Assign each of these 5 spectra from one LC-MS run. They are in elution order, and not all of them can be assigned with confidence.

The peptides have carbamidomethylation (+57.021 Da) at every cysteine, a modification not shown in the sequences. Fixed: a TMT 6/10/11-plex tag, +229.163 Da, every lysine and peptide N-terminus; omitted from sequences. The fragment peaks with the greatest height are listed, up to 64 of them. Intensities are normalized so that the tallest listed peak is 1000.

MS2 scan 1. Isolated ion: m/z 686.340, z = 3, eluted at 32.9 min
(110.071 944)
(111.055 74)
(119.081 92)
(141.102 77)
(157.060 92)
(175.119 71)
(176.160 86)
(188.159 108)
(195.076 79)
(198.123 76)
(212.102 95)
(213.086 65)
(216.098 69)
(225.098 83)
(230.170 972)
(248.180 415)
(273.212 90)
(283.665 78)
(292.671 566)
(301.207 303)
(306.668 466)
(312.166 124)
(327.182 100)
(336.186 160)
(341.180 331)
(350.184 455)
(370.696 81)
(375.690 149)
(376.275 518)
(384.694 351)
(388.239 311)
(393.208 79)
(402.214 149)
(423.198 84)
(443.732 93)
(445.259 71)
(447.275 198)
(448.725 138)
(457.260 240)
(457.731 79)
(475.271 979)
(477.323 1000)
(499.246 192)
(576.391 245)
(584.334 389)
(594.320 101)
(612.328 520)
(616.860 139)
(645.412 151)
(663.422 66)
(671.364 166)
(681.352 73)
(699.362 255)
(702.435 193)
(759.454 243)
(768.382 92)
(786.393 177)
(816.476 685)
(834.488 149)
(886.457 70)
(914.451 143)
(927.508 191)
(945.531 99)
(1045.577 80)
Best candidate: ASSHSSQT[Phospho]QGGGSVTK (prob. 75%); else ASSHSSQTQGGGS[Phospho]VTK (prob. 25%)
The peaks do not settle the modification site.
Taxon: Homo sapiens
Measured neutral mass: 2055.998 Da
Fragment ions (first sequence):
(110.071 944) (immonium H)
(111.055 74) (n/a)
(119.081 92) (n/a)
(141.102 77) (n/a)
(157.060 92) (n/a)
(175.119 71) (n/a)
(176.160 86) (n/a)
(188.159 108) (n/a)
(195.076 79) (n/a)
(198.123 76) (n/a)
(212.102 95) (n/a)
(213.086 65) (n/a)
(216.098 69) (SQ internal)
(225.098 83) (SH internal)
(230.170 972) (cleaved tag)
(248.180 415) (n/a)
(273.212 90) (a1)
(283.665 78) (n/a)
(292.671 566) (n/a)
(301.207 303) (b1)
(306.668 466) (b4^2)
(312.166 124) (n/a)
(327.182 100) (n/a)
(336.186 160) (n/a)
(341.180 331) (b5-H2O^2)
(350.184 455) (b5^2)
(370.696 81) (n/a)
(375.690 149) (n/a)
(376.275 518) (y1)
(384.694 351) (b6-H2O^2)
(388.239 311) (b2)
(393.208 79) (n/a)
(402.214 149) (n/a)
(423.198 84) (n/a)
(443.732 93) (n/a)
(445.259 71) (n/a)
(447.275 198) (a3)
(448.725 138) (b7-H2O^2)
(457.260 240) (b3-H2O)
(457.731 79) (b7^2)
(475.271 979) (b3)
(477.323 1000) (y2)
(499.246 192) (b8-H3PO4^2)
(576.391 245) (y3)
(584.334 389) (a4)
(594.320 101) (b4-H2O)
(612.328 520) (b4)
(616.860 139) (n/a)
(645.412 151) (y4-H2O)
(663.422 66) (y4)
(671.364 166) (a5)
(681.352 73) (b5-H2O)
(699.362 255) (b5)
(702.435 193) (y5-H2O)
(759.454 243) (y6-H2O)
(768.382 92) (b6-H2O)
(786.393 177) (b6)
(816.476 685) (y7-H2O)
(834.488 149) (y7)
(886.457 70) (a7)
(914.451 143) (b7)
(927.508 191) (n/a)
(945.531 99) (n/a)
(1045.577 80) (y9-H3PO4)

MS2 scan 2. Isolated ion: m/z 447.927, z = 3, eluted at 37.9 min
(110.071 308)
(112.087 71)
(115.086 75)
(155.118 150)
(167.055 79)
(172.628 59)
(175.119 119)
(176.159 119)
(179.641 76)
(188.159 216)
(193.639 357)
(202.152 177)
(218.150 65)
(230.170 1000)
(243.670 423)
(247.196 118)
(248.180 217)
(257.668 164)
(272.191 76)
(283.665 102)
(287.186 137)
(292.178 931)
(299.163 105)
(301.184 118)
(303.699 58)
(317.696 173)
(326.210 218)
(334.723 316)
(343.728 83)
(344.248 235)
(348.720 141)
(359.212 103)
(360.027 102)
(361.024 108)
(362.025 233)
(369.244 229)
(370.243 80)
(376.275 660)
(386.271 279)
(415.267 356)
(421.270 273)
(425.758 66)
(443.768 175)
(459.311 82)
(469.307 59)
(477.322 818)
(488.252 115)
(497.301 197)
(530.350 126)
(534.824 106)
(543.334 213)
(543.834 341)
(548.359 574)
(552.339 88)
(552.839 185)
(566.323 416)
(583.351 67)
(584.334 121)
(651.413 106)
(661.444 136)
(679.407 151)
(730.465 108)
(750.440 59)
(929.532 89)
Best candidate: RQS[Phospho]LATK (prob. 99%)
Elemental formula: C49[13C]8H103N14[15N]2O18P
Matched intensity: 46%
Taxon: Homo sapiens
Measured neutral mass: 1340.759 Da
Fragment ions:
(110.071 308) (n/a)
(112.087 71) (immonium R-NH3)
(115.086 75) (n/a)
(155.118 150) (n/a)
(167.055 79) (n/a)
(172.628 59) (n/a)
(175.119 119) (n/a)
(176.159 119) (n/a)
(179.641 76) (n/a)
(188.159 216) (n/a)
(193.639 357) (b1^2)
(202.152 177) (n/a)
(218.150 65) (n/a)
(230.170 1000) (cleaved tag)
(243.670 423) (n/a)
(247.196 118) (n/a)
(248.180 217) (n/a)
(257.668 164) (b2^2)
(272.191 76) (n/a)
(283.665 102) (n/a)
(287.186 137) (n/a)
(292.178 931) (b3-H3PO4^2)
(299.163 105) (n/a)
(301.184 118) (n/a)
(303.699 58) (n/a)
(317.696 173) (n/a)
(326.210 218) (n/a)
(334.723 316) (n/a)
(343.728 83) (n/a)
(344.248 235) (n/a)
(348.720 141) (b4-H3PO4^2)
(359.212 103) (n/a)
(360.027 102) (n/a)
(361.024 108) (n/a)
(362.025 233) (n/a)
(369.244 229) (n/a)
(370.243 80) (n/a)
(376.275 660) (y1)
(386.271 279) (b1)
(415.267 356) (p-H3PO4^3)
(421.270 273) (n/a)
(425.758 66) (n/a)
(443.768 175) (n/a)
(459.311 82) (y2-H2O)
(469.307 59) (n/a)
(477.322 818) (y2)
(488.252 115) (n/a)
(497.301 197) (b2-NH3)
(530.350 126) (y3-H2O)
(534.824 106) (n/a)
(543.334 213) (n/a)
(543.834 341) (n/a)
(548.359 574) (y3)
(552.339 88) (n/a)
(552.839 185) (n/a)
(566.323 416) (n/a)
(583.351 67) (b3-H3PO4)
(584.334 121) (n/a)
(651.413 106) (n/a)
(661.444 136) (y4)
(679.407 151) (n/a)
(730.465 108) (y5-H3PO4)
(750.440 59) (n/a)
(929.532 89) (n/a)

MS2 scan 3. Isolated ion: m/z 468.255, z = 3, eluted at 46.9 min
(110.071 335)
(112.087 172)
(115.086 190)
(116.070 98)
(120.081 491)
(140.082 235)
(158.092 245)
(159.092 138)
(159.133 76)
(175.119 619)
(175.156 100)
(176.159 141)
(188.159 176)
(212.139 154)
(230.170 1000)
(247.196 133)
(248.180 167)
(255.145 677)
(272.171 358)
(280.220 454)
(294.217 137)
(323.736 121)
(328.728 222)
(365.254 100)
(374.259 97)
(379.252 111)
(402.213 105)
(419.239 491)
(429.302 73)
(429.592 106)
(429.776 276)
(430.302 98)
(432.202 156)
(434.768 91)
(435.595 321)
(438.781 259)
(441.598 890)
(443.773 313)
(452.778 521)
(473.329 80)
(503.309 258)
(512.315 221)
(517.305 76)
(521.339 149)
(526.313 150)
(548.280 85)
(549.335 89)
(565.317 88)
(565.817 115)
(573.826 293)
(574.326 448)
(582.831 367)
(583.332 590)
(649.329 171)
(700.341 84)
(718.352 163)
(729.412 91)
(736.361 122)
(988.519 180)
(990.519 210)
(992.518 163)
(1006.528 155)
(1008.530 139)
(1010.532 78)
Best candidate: KS[Phospho]TEFPR (prob. 99%)
Elemental formula: C54[13C]8H102N13[15N]2O19P
Matched intensity: 38%
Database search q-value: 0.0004
Taxon: Homo sapiens
Measured neutral mass: 1401.743 Da
Fragment ions:
(110.071 335) (n/a)
(112.087 172) (immonium R-NH3)
(115.086 190) (n/a)
(116.070 98) (n/a)
(120.081 491) (immonium F)
(140.082 235) (n/a)
(158.092 245) (y1-NH3)
(159.092 138) (n/a)
(159.133 76) (n/a)
(175.119 619) (y1)
(175.156 100) (n/a)
(176.159 141) (n/a)
(188.159 176) (n/a)
(212.139 154) (n/a)
(230.170 1000) (cleaved tag)
(247.196 133) (n/a)
(248.180 167) (n/a)
(255.145 677) (y2-NH3)
(272.171 358) (y2)
(280.220 454) (n/a)
(294.217 137) (b1^2)
(323.736 121) (n/a)
(328.728 222) (b2-H3PO4^2)
(365.254 100) (n/a)
(374.259 97) (n/a)
(379.252 111) (b3-H3PO4^2)
(402.213 105) (y3-NH3)
(419.239 491) (y3)
(429.302 73) (n/a)
(429.592 106) (n/a)
(429.776 276) (n/a)
(430.302 98) (n/a)
(432.202 156) (n/a)
(434.768 91) (n/a)
(435.595 321) (p-H3PO4^3)
(438.781 259) (n/a)
(441.598 890) (n/a)
(443.773 313) (b4-H3PO4^2)
(452.778 521) (n/a)
(473.329 80) (n/a)
(503.309 258) (n/a)
(512.315 221) (n/a)
(517.305 76) (b5-H3PO4^2)
(521.339 149) (n/a)
(526.313 150) (n/a)
(548.280 85) (y4)
(549.335 89) (n/a)
(565.317 88) (n/a)
(565.817 115) (n/a)
(573.826 293) (n/a)
(574.326 448) (n/a)
(582.831 367) (n/a)
(583.332 590) (n/a)
(649.329 171) (y5)
(700.341 84) (n/a)
(718.352 163) (y6-H3PO4)
(729.412 91) (n/a)
(736.361 122) (n/a)
(988.519 180) (n/a)
(990.519 210) (n/a)
(992.518 163) (n/a)
(1006.528 155) (n/a)
(1008.530 139) (n/a)
(1010.532 78) (n/a)

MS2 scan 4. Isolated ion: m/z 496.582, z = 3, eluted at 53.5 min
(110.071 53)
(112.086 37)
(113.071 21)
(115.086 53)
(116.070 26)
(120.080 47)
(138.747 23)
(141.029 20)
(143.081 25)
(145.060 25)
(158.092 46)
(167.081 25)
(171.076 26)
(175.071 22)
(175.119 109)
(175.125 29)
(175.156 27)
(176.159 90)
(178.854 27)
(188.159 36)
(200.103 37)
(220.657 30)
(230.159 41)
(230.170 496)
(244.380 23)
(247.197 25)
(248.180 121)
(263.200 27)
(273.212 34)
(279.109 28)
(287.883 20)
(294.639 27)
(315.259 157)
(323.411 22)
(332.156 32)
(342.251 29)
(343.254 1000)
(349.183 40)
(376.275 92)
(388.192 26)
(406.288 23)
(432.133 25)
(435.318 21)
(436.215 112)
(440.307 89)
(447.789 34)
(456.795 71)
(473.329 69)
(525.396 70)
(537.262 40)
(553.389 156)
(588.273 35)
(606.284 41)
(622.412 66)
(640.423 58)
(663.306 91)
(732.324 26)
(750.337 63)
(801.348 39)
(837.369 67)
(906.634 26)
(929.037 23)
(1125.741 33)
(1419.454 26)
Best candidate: LPISSGS[Phospho]TSSSR (prob. 90%); else LPISS[Phospho]GSTSSSR (prob. 5%)
The peaks do not settle the modification site.
Elemental formula: C55[13C]4H104N16[15N]O25P
Matched intensity: 64%
Taxon: Homo sapiens
Measured neutral mass: 1486.724 Da
Fragment ions (first sequence):
(110.071 53) (n/a)
(112.086 37) (immonium R-NH3)
(113.071 21) (n/a)
(115.086 53) (n/a)
(116.070 26) (n/a)
(120.080 47) (n/a)
(138.747 23) (n/a)
(141.029 20) (n/a)
(143.081 25) (n/a)
(145.060 25) (SG internal)
(158.092 46) (y1-NH3)
(167.081 25) (n/a)
(171.076 26) (n/a)
(175.071 22) (SS internal)
(175.119 109) (y1)
(175.125 29) (n/a)
(175.156 27) (n/a)
(176.159 90) (n/a)
(178.854 27) (n/a)
(188.159 36) (n/a)
(200.103 37) (n/a)
(220.657 30) (n/a)
(230.159 41) (n/a)
(230.170 496) (cleaved tag)
(244.380 23) (n/a)
(247.197 25) (n/a)
(248.180 121) (n/a)
(263.200 27) (n/a)
(273.212 34) (n/a)
(279.109 28) (n/a)
(287.883 20) (n/a)
(294.639 27) (n/a)
(315.259 157) (a1)
(323.411 22) (n/a)
(332.156 32) (y3-NH3)
(342.251 29) (n/a)
(343.254 1000) (b1)
(349.183 40) (y3)
(376.275 92) (n/a)
(388.192 26) (n/a)
(406.288 23) (n/a)
(432.133 25) (n/a)
(435.318 21) (n/a)
(436.215 112) (y4)
(440.307 89) (b2)
(447.789 34) (n/a)
(456.795 71) (n/a)
(473.329 69) (n/a)
(525.396 70) (a3)
(537.262 40) (y5)
(553.389 156) (b3)
(588.273 35) (n/a)
(606.284 41) (y6-H3PO4)
(622.412 66) (b4-H2O)
(640.423 58) (b4)
(663.306 91) (y7-H3PO4)
(732.324 26) (n/a)
(750.337 63) (y8-H3PO4)
(801.348 39) (n/a)
(837.369 67) (y9-H3PO4)
(906.634 26) (n/a)
(929.037 23) (n/a)
(1125.741 33) (n/a)
(1419.454 26) (n/a)

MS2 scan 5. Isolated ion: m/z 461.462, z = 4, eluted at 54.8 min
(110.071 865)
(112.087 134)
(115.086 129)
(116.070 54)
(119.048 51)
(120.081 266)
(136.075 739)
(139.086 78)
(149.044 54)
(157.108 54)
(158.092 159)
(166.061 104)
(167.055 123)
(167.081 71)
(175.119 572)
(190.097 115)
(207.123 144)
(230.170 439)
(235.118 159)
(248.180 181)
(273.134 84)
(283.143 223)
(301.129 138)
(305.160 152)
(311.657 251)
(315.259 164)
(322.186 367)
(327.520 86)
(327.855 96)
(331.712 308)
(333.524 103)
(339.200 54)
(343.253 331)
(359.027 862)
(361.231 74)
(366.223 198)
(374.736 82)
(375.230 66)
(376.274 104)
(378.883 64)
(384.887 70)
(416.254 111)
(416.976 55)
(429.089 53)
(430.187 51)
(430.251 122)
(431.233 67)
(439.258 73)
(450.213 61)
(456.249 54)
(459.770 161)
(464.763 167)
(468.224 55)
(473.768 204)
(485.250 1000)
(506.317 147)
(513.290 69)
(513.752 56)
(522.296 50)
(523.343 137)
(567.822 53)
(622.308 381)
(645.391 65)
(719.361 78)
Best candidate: IYRS[Phospho]QS[Phospho]PHYFR (prob. 99%)
Elemental formula: C75[13C]4H118N21[15N]O25P2
Matched intensity: 64%
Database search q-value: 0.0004
Taxon: Homo sapiens
Measured neutral mass: 1841.819 Da
Fragment ions:
(110.071 865) (immonium H)
(112.087 134) (immonium R-NH3)
(115.086 129) (n/a)
(116.070 54) (n/a)
(119.048 51) (n/a)
(120.081 266) (immonium F)
(136.075 739) (immonium Y)
(139.086 78) (n/a)
(149.044 54) (n/a)
(157.108 54) (y1-H2O)
(158.092 159) (y1-NH3)
(166.061 104) (n/a)
(167.055 123) (n/a)
(167.081 71) (n/a)
(175.119 572) (y1)
(190.097 115) (n/a)
(207.123 144) (PH-CO internal)
(230.170 439) (cleaved tag)
(235.118 159) (PH internal)
(248.180 181) (n/a)
(273.134 84) (HY-CO internal)
(283.143 223) (n/a)
(301.129 138) (HY internal)
(305.160 152) (y2-NH3)
(311.657 251) (y4^2)
(315.259 164) (a1)
(322.186 367) (y2)
(327.520 86) (n/a)
(327.855 96) (n/a)
(331.712 308) (b3^2)
(333.524 103) (n/a)
(339.200 54) (n/a)
(343.253 331) (b1)
(359.027 862) (n/a)
(361.231 74) (n/a)
(366.223 198) (b4-H3PO4^2)
(374.736 82) (n/a)
(375.230 66) (n/a)
(376.274 104) (n/a)
(378.883 64) (n/a)
(384.887 70) (n/a)
(416.254 111) (n/a)
(416.976 55) (n/a)
(429.089 53) (n/a)
(430.187 51) (n/a)
(430.251 122) (b5-H3PO4^2)
(431.233 67) (n/a)
(439.258 73) (n/a)
(450.213 61) (n/a)
(456.249 54) (n/a)
(459.770 161) (n/a)
(464.763 167) (n/a)
(468.224 55) (y3-NH3)
(473.768 204) (n/a)
(485.250 1000) (y3)
(506.317 147) (b2)
(513.290 69) (n/a)
(513.752 56) (b6-H3PO4^2)
(522.296 50) (n/a)
(523.343 137) (n/a)
(567.822 53) (n/a)
(622.308 381) (y4)
(645.391 65) (b3-NH3)
(719.361 78) (y5)

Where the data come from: Taxonomy: Homo sapiens. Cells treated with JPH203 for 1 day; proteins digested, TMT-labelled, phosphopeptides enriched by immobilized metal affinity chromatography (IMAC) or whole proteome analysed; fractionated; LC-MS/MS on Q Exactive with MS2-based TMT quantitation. Experimental condition: strain: KKU-213; material: biliary tract cancer cells; extract: IMAC phosphopeptide enrichment. Enzymatic digestion was performed using trypsin. Note that the instrument was Q Exactive.